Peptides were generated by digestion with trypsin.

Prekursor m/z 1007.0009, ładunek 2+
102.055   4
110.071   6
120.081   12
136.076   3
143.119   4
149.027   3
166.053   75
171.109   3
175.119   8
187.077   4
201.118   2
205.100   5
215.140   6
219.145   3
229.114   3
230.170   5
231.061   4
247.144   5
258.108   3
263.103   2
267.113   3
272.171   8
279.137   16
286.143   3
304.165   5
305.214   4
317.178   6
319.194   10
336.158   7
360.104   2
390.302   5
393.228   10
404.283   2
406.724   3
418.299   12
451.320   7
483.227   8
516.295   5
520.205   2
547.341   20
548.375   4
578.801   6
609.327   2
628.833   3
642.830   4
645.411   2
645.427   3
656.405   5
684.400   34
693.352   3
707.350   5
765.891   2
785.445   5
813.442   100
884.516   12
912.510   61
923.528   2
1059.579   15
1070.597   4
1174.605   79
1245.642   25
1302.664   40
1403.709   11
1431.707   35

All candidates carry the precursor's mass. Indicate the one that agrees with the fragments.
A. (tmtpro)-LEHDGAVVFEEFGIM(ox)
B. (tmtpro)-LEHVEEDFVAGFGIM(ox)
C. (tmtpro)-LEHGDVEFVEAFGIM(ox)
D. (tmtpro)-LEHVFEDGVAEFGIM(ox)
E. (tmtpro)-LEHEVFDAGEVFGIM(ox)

(tmtpro)-LEHEVFDAGEVFGIM(ox), candidate E. The counts of b and y ions that match are 8 for A, 10 for B, 8 for C, 10 for D and 15 for E.

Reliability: almost certain
Fragment matches: b4 at 813.442, b7 at 1174.605, y1 at 166.053, b5 at 912.510, b9 at 1302.664, b10 at 1431.707, b3 at 684.400, b8 at 1245.642, b2 at 547.341, y2 at 279.137, b6 at 1059.579, a5 at 884.516, imm F at 120.081, b1 at 418.299, a10 at 1403.709, y4 at 483.227, y3 at 336.158, b7-H2O(2+) at 578.801, imm H at 110.071, y2-CH4SO at 215.140, b10-H2O(2+) at 707.350, a1 at 390.302, a4 at 785.445, a3 at 656.405, int VFG at 304.165, int VF at 247.144, whole tag at 305.214, imm E at 102.055, b9-H2O(2+) at 642.830, int AGE at 258.108, int FD at 263.103, b11(2+) at 765.891